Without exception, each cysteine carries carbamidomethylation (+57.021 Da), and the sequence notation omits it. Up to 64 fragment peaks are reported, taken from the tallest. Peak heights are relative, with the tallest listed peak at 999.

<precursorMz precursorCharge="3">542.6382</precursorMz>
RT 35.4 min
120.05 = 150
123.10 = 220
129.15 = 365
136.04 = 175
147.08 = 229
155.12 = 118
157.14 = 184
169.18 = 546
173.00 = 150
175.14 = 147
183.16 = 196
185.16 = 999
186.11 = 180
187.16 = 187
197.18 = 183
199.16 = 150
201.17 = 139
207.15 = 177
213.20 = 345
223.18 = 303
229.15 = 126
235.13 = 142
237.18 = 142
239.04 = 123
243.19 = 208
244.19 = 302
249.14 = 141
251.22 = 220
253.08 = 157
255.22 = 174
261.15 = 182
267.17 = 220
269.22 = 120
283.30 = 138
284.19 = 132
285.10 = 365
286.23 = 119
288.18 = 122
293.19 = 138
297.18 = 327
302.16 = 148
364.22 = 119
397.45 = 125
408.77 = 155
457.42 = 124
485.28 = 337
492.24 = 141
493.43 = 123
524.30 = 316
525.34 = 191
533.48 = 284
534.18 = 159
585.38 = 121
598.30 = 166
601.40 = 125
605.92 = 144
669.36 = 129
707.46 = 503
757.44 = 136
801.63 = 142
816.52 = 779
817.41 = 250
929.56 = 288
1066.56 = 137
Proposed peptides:
- LVSFLHLPVQSGSNK	almost certain, 99%
Precursor mass error: -0.6 ppm | Share of listed intensity explained: 37% | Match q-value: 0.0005 | Order not fixed by the main ion series: L1-V2, S3-L5, P8-Q10, S11-S13
Assignments:
imm. F 120.05
y1-H2O 129.15
y1 147.08
a2 185.16
b2 213.20
y2-H2O 243.19
y2-NH3 244.19
y2 261.15
y8++ 408.77
y5 492.24
y10++ 534.18
y13++ 707.46
y8 816.52
y8 13C 817.41
y9 929.56
y10 1066.56

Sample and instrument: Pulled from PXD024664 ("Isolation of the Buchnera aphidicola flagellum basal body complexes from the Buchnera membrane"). Sample species: Buchnera aphidicola str. APS (Acyrthosiphon pisum). Proteins were digested with trypsin. Instrument: Orbitrap Fusion. MS2 resolution: low (0.5 m/z tolerance).